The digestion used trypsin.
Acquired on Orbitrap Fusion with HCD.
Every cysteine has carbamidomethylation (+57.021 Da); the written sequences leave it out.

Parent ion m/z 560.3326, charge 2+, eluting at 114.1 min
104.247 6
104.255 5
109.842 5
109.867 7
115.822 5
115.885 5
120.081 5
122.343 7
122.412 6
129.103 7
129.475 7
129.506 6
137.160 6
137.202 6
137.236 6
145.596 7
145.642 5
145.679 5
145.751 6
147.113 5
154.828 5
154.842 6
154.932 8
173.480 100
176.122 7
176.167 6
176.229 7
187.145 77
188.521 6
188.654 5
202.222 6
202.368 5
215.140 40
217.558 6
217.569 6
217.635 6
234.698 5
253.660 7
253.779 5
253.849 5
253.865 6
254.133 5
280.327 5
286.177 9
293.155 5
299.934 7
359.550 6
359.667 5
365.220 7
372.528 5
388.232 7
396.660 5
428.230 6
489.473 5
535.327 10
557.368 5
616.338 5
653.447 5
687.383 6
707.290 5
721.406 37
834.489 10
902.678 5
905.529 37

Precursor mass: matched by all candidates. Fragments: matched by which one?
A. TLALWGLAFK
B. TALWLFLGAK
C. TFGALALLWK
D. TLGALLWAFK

A
Number of matched b and y ions: 8 for A, 4 for B, 1 for C and 4 for D.

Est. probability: 99%
Fragment assignments:
147.113  y1
365.220  y3
535.327  y5
721.406  y6
834.489  y7
905.529  y8
215.140  b2
286.177  b3
129.103  y1-H2O
187.145  a2
428.230  internal ALWG
120.081  imm. F